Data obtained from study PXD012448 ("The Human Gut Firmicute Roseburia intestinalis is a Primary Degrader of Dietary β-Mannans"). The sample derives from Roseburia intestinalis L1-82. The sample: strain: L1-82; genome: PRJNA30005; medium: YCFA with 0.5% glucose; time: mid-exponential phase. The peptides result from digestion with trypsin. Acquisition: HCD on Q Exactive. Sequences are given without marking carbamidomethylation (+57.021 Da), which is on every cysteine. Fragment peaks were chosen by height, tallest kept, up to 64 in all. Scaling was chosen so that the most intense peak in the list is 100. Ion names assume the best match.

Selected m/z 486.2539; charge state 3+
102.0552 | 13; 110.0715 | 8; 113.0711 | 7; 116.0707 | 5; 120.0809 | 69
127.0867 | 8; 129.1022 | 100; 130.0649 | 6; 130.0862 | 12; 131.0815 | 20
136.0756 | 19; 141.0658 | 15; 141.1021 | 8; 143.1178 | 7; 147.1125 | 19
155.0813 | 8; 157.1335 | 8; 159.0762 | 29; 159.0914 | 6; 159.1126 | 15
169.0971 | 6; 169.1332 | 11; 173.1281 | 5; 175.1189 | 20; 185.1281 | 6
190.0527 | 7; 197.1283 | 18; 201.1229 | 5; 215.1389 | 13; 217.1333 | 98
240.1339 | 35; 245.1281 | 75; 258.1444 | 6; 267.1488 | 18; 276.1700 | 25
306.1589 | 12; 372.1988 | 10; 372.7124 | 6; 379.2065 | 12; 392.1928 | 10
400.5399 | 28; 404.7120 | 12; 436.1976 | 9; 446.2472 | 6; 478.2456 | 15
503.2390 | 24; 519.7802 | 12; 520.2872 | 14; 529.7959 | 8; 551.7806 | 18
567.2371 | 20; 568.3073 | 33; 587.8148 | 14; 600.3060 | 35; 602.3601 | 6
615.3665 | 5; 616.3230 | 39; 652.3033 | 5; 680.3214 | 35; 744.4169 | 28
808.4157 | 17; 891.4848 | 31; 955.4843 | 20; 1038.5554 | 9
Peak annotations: 120.08 [F immonium] | 616.32 [y5-CH4SO] | 600.31 [y9(2+)] | 240.13 [b3-H2O] | 680.32 [y5] | 568.31 [b10(2+)] | 891.48 [y7-CH4SO] | 159.08 [b2] | 400.54 [y9(3+)] | 744.42 [y6-CH4SO] | 503.24 [y4-CH4SO] | 567.24 [y4] | 175.12 [y1] | 131.08 [a2] | 955.48 [y7] | 551.78 [y8(2+)] | 808.42 [y6] | 478.25 [y7(2+)] | 141.07 [b2-H2O] | 520.29 [int(PFFK)] | 519.78 [y8-CH4SO(2+)] | 404.71 [y6(2+)] | 372.20 [y3-CH4SO] | 436.20 [y3] | 1038.56 [y8-CH4SO] | 446.25 [y7-CH4SO(2+)] | 372.71 [y6-CH4SO(2+)] | 258.14 [b3]
Top candidate: ASVPFFKLMNM(ox)R 0.75; alternatively ASVPFFKLM(ox)NMR 0.25
Source protein: short-chain-enoyl-CoA hydratase (crt, C7G753) | Protein's organism: Roseburia intestinalis | Neutral mass: 1455.740 Da